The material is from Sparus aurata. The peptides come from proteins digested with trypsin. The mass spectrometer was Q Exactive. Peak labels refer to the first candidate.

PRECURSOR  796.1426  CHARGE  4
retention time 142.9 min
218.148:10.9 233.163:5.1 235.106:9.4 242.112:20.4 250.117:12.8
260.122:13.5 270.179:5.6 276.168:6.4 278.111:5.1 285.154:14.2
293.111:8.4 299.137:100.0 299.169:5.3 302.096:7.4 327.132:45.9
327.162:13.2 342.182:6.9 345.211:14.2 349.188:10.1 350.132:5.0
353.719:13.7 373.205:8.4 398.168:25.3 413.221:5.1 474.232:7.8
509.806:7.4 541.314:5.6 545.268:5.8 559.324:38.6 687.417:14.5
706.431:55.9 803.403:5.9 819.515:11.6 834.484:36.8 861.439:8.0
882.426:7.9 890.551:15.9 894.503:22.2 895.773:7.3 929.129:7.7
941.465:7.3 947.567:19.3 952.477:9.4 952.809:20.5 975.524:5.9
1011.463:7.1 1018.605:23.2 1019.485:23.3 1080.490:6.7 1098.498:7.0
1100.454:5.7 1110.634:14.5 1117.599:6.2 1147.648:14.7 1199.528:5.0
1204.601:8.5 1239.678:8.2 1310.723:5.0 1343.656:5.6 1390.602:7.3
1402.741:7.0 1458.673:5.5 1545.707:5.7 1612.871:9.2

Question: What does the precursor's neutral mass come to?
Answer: The expression (m/z − 1.00728) × 4 evaluates to 3180.541 Da.

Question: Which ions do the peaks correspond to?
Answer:
* 218.148 = y2
* 349.188 = y3
* 559.324 = y5
* 687.417 = y6
* 834.484 = y7
* 947.567 = y8
* 1018.605 = y9
* 509.806 = y9++
* 1147.648 = y10
* 1204.601 = y21++
* 803.403 = y21+++
* 895.773 = y23+++
* 952.477 = y25+++
* 327.132 = b2
* 398.168 = b3
* 299.137 = a2
* 235.106 = internal YA
* 250.117 = internal NY-CO
* 276.168 = internal FK
* 278.111 = internal NY
* 285.154 = internal AVN
* 293.111 = internal YE
* 342.182 = internal PIM
* 413.221 = internal PIMA
* 474.232 = internal VNYP
* 952.809 = y25+++ isotope

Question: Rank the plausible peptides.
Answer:
1. YYAVNYPLRDGIDDESYEAIFKPIMAK (99%)

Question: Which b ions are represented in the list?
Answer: b2 and b3.